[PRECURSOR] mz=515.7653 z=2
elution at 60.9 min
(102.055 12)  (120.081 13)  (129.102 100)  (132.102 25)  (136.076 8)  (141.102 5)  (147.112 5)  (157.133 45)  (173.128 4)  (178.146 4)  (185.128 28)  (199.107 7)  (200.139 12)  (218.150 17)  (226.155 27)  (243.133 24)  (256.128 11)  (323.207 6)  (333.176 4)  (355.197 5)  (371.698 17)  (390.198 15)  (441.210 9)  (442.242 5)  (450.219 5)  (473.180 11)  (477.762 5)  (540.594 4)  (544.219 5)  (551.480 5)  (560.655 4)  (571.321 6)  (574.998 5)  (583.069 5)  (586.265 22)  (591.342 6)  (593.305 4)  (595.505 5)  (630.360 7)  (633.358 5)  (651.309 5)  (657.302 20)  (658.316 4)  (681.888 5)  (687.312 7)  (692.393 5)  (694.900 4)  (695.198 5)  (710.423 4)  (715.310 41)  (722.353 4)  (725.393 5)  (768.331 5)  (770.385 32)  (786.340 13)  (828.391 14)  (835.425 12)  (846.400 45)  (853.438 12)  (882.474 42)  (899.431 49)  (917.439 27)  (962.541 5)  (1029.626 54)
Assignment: LATSHM[+15.9949]LEL, confident
Observed mass: 1029.516 Da
Peak identities:
102.06: E immonium
132.10: y(1)
157.13: a(2)
185.13: b(2)
243.13: y(2)-H2O
355.20: b(4)-H2O
441.21: b(8)-H2O^2
450.22: b(8)^2
473.18: internal TSHM[+15.9949]
593.31: b(6)-CH4SO
657.30: b(6)
658.32: y(5)
770.39: b(7)
828.39: y(7)-H2O
835.43: b(8)-CH4SO
846.40: y(7)
853.44: y(8)-CH4SO
899.43: b(8)
917.44: y(8)

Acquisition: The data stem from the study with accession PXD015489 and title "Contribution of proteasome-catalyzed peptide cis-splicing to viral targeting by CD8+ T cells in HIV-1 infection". The sample analysed here came from Homo sapiens. Conditions of this sample: strain: CD4.221 HLA-C*03:03 transfectant; material: B cell line cells; treatment: HIV-1 NL4-3 infection; extract: HLA class I-bound peptides (W6/32 immunoprecipitation). No enzymatic digestion preceded the measurement of these peptides. Instrument for these spectra: Orbitrap Fusion Lumos.